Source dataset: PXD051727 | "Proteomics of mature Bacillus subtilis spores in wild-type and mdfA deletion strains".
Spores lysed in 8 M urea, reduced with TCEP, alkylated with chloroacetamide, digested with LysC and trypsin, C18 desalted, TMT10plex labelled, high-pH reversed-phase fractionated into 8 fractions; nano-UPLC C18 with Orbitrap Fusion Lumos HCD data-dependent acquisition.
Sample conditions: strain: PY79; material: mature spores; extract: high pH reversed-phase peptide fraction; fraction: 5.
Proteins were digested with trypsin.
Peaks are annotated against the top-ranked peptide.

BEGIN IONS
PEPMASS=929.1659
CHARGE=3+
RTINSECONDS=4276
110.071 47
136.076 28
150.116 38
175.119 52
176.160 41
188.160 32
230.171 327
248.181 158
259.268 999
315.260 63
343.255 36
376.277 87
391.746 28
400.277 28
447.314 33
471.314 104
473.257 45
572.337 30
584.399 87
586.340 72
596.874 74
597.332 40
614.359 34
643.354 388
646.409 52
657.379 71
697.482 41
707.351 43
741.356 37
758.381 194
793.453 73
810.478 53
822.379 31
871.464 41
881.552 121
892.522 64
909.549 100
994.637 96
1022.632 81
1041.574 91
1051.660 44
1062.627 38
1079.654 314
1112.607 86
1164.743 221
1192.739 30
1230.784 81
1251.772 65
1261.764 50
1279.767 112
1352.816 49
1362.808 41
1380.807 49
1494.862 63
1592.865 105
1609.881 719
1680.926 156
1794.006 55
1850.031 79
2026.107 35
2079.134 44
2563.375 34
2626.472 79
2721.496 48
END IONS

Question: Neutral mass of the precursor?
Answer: In daltons, 2784.476, from (m/z − 1.00728) × 3.

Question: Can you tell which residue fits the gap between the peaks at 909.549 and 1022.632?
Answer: The two peaks differ by 113.083; this matches leucine or isoleucine (L/I), residue mass 113.084.

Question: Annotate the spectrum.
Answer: 175.119 y1 | 707.351 y6 | 822.379 y7 | 614.359 b3 | 810.478 b5 | 909.549 b6 | 1022.632 b7 | 1079.654 b8 | 1192.739 b9 | 596.874 b9²⁺ | 1279.767 b10 | 1380.807 b11 | 1494.862 b12 | 1609.881 b13 | 1680.926 b14 | 1794.006 b15 | 2079.134 b18 | 643.354 y6-CH4SO | 758.381 y7-CH4SO | 871.464 y8-CH4SO | 1041.574 y10-CH4SO | 1112.607 y11-CH4SO | 597.332 b3-NH3 | 793.453 b5-NH3 | 892.522 b6-NH3 | 1062.627 b8-NH3 | 1261.764 b10-H2O | 1362.808 b11-H2O | 1592.865 b13-NH3 | 881.552 a6 | 994.637 a7 | 1051.660 a8 | 1164.743 a9 | 1251.772 a10 | 1352.816 a11 | 230.171 intact tag

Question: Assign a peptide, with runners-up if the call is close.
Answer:
  (tmt)-NNRPVVLGISTNDALGLN(deam)GTNLM(ox)R 98%

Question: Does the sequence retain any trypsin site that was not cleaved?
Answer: There are none.

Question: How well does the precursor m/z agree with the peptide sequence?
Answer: A theoretical m/z of 929.1658 puts the error at +0.1 ppm.